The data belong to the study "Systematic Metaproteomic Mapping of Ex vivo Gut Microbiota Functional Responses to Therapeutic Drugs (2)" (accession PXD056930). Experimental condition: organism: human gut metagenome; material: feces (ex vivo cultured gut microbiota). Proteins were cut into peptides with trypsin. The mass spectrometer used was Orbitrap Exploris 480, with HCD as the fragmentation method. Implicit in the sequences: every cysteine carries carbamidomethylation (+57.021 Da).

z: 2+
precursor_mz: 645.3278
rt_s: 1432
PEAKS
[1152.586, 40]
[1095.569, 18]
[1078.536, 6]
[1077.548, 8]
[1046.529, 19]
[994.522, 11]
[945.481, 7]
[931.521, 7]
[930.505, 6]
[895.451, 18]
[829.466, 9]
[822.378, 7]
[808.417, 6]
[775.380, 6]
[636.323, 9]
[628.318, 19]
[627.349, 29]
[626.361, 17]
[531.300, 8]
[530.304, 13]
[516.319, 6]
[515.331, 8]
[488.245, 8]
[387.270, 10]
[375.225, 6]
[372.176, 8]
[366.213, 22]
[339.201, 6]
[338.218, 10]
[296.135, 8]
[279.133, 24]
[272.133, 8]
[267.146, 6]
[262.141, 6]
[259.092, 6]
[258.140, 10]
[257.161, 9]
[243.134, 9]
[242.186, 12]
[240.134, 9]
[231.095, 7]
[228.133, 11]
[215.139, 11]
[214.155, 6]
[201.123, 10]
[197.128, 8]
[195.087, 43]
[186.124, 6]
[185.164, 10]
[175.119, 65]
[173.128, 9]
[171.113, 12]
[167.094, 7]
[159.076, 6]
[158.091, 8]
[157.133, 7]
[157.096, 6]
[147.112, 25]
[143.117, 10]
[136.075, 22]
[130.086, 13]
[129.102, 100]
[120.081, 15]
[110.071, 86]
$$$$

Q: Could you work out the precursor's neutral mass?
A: Result 1288.641 Da; calc: (m/z − 1.00728) × 2.

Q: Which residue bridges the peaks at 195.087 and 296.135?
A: The spacing comes out at 101.048. That corresponds to threonine (T), residue mass 101.048.

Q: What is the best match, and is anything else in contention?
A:
1) HGTVSVLEYER (prob. 99%)

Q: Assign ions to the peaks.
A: 175.119 [y1], 808.417 [y6], 895.451 [y7], 994.522 [y8], 1095.569 [y9], 1152.586 [y10], 195.087 [b2], 296.135 [b3], 158.091 [y1-NH3], 1077.548 [y9-H2O], 1078.536 [y9-NH3], 167.094 [a2], 636.323 [p-H2O²⁺], 110.071 [H immonium], 136.075 [Y immonium]

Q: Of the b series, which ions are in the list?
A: b2 and b3.

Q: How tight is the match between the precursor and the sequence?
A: From the calculated m/z, 645.3279, an error of -0.1 ppm follows.

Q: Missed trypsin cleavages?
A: Missed cleavages: none.